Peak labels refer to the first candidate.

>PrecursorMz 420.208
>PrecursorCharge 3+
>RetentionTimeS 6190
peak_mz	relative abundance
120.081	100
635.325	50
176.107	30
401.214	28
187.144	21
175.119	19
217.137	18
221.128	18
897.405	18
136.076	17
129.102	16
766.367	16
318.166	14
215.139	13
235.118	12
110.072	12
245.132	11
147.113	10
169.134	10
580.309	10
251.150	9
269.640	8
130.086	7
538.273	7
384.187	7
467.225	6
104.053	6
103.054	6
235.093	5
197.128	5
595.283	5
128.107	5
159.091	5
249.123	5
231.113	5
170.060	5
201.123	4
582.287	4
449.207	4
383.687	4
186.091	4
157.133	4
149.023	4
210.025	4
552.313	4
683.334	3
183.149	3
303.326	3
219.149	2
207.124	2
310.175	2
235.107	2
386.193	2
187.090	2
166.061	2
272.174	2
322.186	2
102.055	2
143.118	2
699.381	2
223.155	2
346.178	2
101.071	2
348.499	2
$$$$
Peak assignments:
E immonium	102.06
M immonium	104.05
H immonium	110.07
F immonium	120.08
y1	175.12
internal TI-CO	187.14
internal TI-H2O	197.13
internal PH-CO	207.12
internal TI	215.14
internal IM-CO	217.14
a2	221.13
b2-H2O	231.11
internal PH	235.12
internal IM	245.13
b2	249.12
y4++	269.64
y5++	318.17
internal TIM	346.18
y6++	383.69
y3-NH3	384.19
y3	401.21
y7++	449.21
y4	538.27
y5	635.33
y6	766.37
y7	897.41
Sequence: FTIMMPHPER, probability 0.99
Elemental formula: C56H87N15O14S2; Intensity explained: 66%; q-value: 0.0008; Neutral mass: 1257.602 Da

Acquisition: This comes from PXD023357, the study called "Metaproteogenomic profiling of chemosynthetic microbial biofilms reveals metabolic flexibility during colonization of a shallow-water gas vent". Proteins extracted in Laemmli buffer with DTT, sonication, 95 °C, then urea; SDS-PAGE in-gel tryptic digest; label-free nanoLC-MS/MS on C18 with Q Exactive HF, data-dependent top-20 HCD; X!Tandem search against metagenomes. The sample: organism: microbial mat metagenome (Epsilon- and Gammaproteobacteria); material: filamentous microbial biofilm; setting: shallow-water marine gas vent, about 3 m depth; extract: total protein, Laemmli buffer and urea, in-gel trypsin digest; method: label-free nanoLC-MS/MS, C18, Q Exactive HF, data-dependent acquisition. The protease here was trypsin.